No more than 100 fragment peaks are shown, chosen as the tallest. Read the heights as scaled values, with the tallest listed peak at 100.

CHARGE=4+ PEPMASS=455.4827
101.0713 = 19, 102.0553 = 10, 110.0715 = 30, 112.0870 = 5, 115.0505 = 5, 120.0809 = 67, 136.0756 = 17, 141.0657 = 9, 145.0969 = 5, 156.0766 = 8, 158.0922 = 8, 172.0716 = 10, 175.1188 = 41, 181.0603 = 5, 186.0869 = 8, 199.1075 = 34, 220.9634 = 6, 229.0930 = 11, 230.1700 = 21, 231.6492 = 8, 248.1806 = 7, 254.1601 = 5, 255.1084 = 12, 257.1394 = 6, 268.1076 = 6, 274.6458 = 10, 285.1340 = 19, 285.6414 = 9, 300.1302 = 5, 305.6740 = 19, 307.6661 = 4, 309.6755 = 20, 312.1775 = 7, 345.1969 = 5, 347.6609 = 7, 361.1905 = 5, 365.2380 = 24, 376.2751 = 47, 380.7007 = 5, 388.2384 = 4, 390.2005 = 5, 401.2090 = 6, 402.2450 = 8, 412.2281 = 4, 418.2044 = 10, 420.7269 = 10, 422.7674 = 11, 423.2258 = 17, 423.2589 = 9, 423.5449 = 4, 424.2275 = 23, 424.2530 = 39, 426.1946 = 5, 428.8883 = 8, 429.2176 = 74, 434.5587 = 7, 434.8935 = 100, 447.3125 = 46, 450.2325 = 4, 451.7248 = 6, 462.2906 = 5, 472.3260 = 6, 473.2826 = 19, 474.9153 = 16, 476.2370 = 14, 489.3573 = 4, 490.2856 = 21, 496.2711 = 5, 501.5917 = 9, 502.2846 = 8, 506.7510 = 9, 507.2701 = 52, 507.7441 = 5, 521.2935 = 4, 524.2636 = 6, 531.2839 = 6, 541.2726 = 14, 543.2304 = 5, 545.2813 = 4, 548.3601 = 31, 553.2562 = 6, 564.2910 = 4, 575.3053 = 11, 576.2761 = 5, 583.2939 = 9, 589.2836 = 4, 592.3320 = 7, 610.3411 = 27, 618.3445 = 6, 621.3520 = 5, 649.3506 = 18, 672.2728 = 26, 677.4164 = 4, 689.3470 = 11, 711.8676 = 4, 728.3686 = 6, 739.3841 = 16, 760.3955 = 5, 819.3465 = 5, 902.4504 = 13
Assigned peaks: 101.0713 immonium Q | 102.0553 immonium E | 110.0715 immonium H | 112.0870 immonium R-NH3 | 136.0756 immonium Y | 158.0922 y1-NH3+ | 175.1188 y1+ | 230.1700 tag ion | 305.6740 y5++ | 361.1905 y6-H2O++ | 402.2450 y3+ | 451.7248 y7++ | 473.2826 y4+ | 506.7510 y8-H2O++ | 610.3411 y5+ | 739.3841 y6+ | 902.4504 y7+
Hits:
1. [+229.1629]-AGGNPYQYEHANIR	probable, 90%
Mods: a TMT 6/10/11-plex tag on the N-terminus | Elemental formula: C77[13C]4H120N23[15N]O24 | Calculated monoisotopic mass: 1817.9012 Da | Intensity explained: 20% | Cleavages seen: 6 of 13 | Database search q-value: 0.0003 | Order not fixed by the main ion series: A1-Q7, N12-I13

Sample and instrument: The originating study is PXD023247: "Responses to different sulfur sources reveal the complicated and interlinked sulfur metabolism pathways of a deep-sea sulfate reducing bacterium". Sample origin: Oceanidesulfovibrio marinus. Digestion was done with trypsin. Which instrument and fragmentation? Q Exactive Plus and HCD.